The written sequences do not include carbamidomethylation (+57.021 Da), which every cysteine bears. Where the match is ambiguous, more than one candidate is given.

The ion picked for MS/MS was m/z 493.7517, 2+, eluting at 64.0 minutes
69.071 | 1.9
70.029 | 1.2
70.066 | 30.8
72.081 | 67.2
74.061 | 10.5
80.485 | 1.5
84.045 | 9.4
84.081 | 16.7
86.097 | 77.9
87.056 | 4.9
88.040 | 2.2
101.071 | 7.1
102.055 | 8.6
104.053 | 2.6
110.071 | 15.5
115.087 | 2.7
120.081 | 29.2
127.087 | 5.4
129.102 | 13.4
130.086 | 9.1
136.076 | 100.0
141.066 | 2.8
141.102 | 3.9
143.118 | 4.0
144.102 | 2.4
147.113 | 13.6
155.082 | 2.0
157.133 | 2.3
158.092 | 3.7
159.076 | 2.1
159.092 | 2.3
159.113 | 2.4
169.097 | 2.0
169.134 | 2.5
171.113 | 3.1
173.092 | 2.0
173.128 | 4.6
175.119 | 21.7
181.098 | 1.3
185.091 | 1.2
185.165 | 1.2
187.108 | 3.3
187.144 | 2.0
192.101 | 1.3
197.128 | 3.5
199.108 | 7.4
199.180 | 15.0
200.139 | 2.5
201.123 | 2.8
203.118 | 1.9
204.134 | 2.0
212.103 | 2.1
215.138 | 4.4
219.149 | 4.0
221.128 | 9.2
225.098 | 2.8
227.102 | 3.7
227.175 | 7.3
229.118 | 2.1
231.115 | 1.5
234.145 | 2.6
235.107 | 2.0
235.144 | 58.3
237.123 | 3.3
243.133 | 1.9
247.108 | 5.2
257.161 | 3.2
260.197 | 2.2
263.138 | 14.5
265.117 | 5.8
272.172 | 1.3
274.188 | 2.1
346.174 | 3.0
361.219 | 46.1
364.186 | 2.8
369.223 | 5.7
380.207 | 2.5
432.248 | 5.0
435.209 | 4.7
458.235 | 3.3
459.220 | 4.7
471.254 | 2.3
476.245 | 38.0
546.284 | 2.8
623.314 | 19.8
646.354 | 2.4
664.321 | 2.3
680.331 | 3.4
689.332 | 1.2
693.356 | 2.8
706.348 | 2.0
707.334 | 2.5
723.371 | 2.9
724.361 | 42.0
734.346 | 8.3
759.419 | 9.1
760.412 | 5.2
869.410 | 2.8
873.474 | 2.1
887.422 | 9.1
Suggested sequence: VYTFN(deam)SVR (99%)
PTMs: deamidation on N5
Molecular formula: C45H67N11O14
Monoisotopic mass: 985.4869 Da
Precursor mass error: +2.0 ppm
Backbone bonds with an ion: 7 of 7
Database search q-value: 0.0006
Neutral mass: 985.489 Da
Order taken from the database: none
Identified fragments:
- 72.08: immonium V
- 74.06: immonium T
- 120.08: immonium F
- 136.08: immonium Y
- 158.09: y1-NH3
- 159.11: internal SV-CO
- 169.10: internal SV-H2O
- 175.12: y1
- 187.11: internal SV
- 235.14: a2
- 237.12: internal YT-CO
- 247.11: internal YT-H2O
- 257.16: y2-NH3
- 263.14: b2
- 265.12: internal YT
- 274.19: y2
- 346.17: b3-H2O
- 361.22: y3
- 364.19: b3
- 435.21: y7-H2O++
- 458.24: y4-H2O
- 459.22: y4-NH3
- 476.25: y4
- 623.31: y5
- 706.35: y6-H2O
- 707.33: y6-NH3
- 724.36: y6
- 869.41: y7-H2O
- 887.42: y7

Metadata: Biological source: Mus musculus. Sample details: genotype: wild type. The protease used was trypsin. Instrument = Q Exactive Plus; fragmentation = HCD.